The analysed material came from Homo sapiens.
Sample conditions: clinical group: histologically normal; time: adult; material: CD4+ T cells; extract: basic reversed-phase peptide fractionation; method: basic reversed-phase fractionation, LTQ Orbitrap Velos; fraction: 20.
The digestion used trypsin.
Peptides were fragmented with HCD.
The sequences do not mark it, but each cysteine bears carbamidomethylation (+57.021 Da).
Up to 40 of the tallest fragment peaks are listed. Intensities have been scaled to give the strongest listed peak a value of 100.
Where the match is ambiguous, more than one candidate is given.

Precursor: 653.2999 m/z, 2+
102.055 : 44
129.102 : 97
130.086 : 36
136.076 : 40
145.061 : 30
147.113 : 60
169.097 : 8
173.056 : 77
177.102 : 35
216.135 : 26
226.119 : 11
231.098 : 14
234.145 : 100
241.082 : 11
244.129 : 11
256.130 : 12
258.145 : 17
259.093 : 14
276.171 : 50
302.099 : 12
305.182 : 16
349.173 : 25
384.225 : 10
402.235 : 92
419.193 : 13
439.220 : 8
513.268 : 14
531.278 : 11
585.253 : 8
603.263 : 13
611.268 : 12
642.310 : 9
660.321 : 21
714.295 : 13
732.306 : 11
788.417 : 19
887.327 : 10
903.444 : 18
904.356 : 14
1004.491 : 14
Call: [+43.0058]-EETDKEEPASK (0.99)
Modified residues: carbamylation on the N-terminus
Elemental formula: C52H84N14O25
Mass error: +9.2 ppm
Protein match: Lupus La protein (SSB, P05455)
Location: 387-397
Observed mass: 1304.585 Da
Marked peaks: imm(E) at 102.06, y1-H2O at 129.10, y1-NH3 at 130.09, a1 at 145.06, y1 at 147.11, int. PA at 169.10, b1 at 173.06, y2-H2O at 216.14, int. ET at 231.10, y2 at 234.15, int. EE-H2O at 241.08, int. DK at 244.13, int. PAS at 256.13, int. KE at 258.15, int. EE at 259.09, b2 at 302.10, y3 at 305.18, y4-H2O at 384.23, y4 at 402.24, y5-H2O at 513.27, y5 at 531.28, y6-H2O at 642.31, y6 at 660.32, y7 at 788.42, b7-NH3 at 887.33, y8 at 903.44, b7 at 904.36, y9 at 1004.49